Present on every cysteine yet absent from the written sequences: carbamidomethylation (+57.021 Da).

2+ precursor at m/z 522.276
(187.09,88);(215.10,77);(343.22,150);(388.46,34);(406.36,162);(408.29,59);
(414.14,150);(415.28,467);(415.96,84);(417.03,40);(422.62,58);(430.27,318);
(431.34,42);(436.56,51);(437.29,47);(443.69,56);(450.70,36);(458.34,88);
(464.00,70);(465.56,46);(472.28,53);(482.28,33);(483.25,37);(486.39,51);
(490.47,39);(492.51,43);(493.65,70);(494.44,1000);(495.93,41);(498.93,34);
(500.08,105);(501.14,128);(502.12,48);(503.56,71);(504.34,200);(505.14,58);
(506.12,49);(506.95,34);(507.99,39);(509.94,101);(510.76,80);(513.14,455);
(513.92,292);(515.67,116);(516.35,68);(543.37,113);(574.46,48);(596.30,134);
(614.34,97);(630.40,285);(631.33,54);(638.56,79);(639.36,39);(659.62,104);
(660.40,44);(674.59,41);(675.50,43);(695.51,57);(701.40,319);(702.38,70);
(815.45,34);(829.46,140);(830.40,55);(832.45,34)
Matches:
  DVQASLPDAK, confident
Modifications: none
Intensity explained: 47%
Cleavages seen: 5 of 9
Neutral mass: 1042.537 Da
Order not shown by the fragments: D1-V2, P7-K10
Matched peaks:
187.09: a2
215.10: b2
343.22: b3
406.36: y8-H2O++
414.14: b4
415.28: y8++
430.27: y4
431.34: y4 isotope
483.25: b5-H2O
501.14: b5
502.12: b5 isotope
513.14: p-H2O++
543.37: y5
596.30: b6-H2O
614.34: b6
630.40: y6
631.33: y6 isotope
701.40: y7
702.38: y7 isotope
829.46: y8
830.40: y8 isotope

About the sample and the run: Sample details: run type: standard; material: synthetic tryptic peptide pool. These are CID spectra acquired on Orbitrap Fusion ETD. The fragment scans are low resolution (about ±0.5 m/z). No biological sample was used; the peptides were synthesised.